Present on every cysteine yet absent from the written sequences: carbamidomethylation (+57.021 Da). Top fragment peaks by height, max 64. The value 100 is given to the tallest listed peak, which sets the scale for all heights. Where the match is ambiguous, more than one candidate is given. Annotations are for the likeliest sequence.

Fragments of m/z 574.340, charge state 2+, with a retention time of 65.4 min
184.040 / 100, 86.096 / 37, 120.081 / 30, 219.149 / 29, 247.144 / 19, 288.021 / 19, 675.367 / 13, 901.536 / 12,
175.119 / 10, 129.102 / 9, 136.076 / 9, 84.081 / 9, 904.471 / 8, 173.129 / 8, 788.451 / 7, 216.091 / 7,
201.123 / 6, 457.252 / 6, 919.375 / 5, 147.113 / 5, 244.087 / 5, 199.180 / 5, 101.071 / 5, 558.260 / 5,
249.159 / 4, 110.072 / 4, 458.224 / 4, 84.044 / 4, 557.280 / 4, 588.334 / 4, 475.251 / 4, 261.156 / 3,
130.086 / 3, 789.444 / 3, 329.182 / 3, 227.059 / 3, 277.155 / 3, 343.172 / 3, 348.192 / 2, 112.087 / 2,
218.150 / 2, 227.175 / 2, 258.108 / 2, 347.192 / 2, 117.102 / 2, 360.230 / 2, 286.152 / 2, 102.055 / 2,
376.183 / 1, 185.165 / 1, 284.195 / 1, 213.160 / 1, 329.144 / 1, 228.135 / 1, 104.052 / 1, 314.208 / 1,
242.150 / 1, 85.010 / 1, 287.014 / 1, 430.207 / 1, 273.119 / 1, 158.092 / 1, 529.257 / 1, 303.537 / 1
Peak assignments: 147.113 = y1 +K | 218.150 = y2 +A | 347.192 = y3 +E | 475.251 = y4 +Q | 588.334 = y5 +L | 675.367 = y6 +S | 788.451 = y7 +I | 901.536 = y8 +L | 247.144 = b2 +FV | 360.230 = b3 +L | 129.102 = y1-H2O | 130.086 = y1-NH3 | 201.123 = y2-NH3 | 329.182 = y3-H2O | 458.224 = y4-NH3 | 219.149 = a2 | 185.165 = int(VL-CO) | 199.180 = int(LI-CO) | 213.160 = int(VL) | 227.175 = int(LI) | 242.150 = int(LQ) | 258.108 = int(QE) | 314.208 = int(LIS) | 329.144 = int(QEA) | 84.044 = imm E-H2O | 84.081 = imm K-NH3 | 86.096 = imm L/I | 101.071 = imm Q | 102.055 = imm E | 120.081 = imm F
Possible sequences:
1. FVLISLQEAK (prob. 0.99)
PTMs: none
Chemical formula: C54H90N12O15
Organism: Homo sapiens
Neutral mass: 1146.665 Da
Termini: one end was not made by the enzyme
Residues the ladder does not order: F1-V2

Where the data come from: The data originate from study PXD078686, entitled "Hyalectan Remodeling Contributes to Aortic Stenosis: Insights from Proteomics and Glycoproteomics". This sample is of Homo sapiens origin. The sample: material: aortic valve leaflet; extract: 4 M guanidine hydrochloride extract (core matrisome), deglycosylated. The enzyme used for digestion was trypsin. Fragment spectra were generated by HCD and measured on Q Exactive HF.